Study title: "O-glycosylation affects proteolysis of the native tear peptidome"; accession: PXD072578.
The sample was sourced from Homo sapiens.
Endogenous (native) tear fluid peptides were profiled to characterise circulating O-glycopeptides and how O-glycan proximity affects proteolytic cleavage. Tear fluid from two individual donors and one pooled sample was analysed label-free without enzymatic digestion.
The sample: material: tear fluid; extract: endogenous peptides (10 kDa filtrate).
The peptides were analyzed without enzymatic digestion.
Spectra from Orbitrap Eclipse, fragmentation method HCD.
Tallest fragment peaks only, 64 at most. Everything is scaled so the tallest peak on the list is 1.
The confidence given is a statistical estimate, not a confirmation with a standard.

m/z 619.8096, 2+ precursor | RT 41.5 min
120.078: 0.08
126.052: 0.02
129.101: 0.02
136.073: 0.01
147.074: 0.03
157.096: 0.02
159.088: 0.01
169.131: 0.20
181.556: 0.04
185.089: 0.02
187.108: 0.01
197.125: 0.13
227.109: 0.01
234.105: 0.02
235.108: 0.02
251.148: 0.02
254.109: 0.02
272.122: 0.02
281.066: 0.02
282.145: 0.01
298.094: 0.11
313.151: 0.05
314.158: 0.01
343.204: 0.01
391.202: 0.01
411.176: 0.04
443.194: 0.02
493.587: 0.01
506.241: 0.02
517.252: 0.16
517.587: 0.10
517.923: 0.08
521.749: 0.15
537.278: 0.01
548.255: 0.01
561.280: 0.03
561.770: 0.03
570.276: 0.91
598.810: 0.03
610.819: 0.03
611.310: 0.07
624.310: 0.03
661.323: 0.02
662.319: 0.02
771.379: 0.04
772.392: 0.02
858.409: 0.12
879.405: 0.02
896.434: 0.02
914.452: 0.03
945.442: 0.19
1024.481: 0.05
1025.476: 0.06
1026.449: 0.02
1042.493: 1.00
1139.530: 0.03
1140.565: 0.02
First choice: VPPSSFSRFSQ [near certain]
Mods: none
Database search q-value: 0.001
Source protein: Opiorphin prepropeptide (OPRPN, Q99935)
Observed mass: 1237.605 Da
Interpreted peaks:
120.078: 0.08 (F immonium)
126.052: 0.02 (n/a)
129.101: 0.02 (n/a)
136.073: 0.01 (n/a)
147.074: 0.03 (y1)
157.096: 0.02 (n/a)
159.088: 0.01 (n/a)
169.131: 0.20 (a2)
181.556: 0.04 (n/a)
185.089: 0.02 (n/a)
187.108: 0.01 (n/a)
197.125: 0.13 (b2)
227.109: 0.01 (n/a)
234.105: 0.02 (y2)
235.108: 0.02 (internal SF)
251.148: 0.02 (n/a)
254.109: 0.02 (n/a)
272.122: 0.02 (internal PSS)
281.066: 0.02 (n/a)
282.145: 0.01 (internal PPS)
298.094: 0.11 (n/a)
313.151: 0.05 (n/a)
314.158: 0.01 (n/a)
343.204: 0.01 (n/a)
391.202: 0.01 (n/a)
411.176: 0.04 (n/a)
443.194: 0.02 (n/a)
493.587: 0.01 (n/a)
506.241: 0.02 (n/a)
517.252: 0.16 (n/a)
517.587: 0.10 (n/a)
517.923: 0.08 (n/a)
521.749: 0.15 (y9²⁺)
537.278: 0.01 (y4)
548.255: 0.01 (n/a)
561.280: 0.03 (y10-H2O²⁺)
561.770: 0.03 (y10-NH3²⁺)
570.276: 0.91 (y10²⁺)
598.810: 0.03 (n/a)
610.819: 0.03 (n/a)
611.310: 0.07 (n/a)
624.310: 0.03 (y5)
661.323: 0.02 (n/a)
662.319: 0.02 (internal PSSFSR)
771.379: 0.04 (y6)
772.392: 0.02 (n/a)
858.409: 0.12 (y7)
879.405: 0.02 (n/a)
896.434: 0.02 (n/a)
914.452: 0.03 (n/a)
945.442: 0.19 (y8)
1024.481: 0.05 (y9-H2O)
1025.476: 0.06 (y9-NH3)
1026.449: 0.02 (n/a)
1042.493: 1.00 (y9)
1139.530: 0.03 (y10)
1140.565: 0.02 (n/a)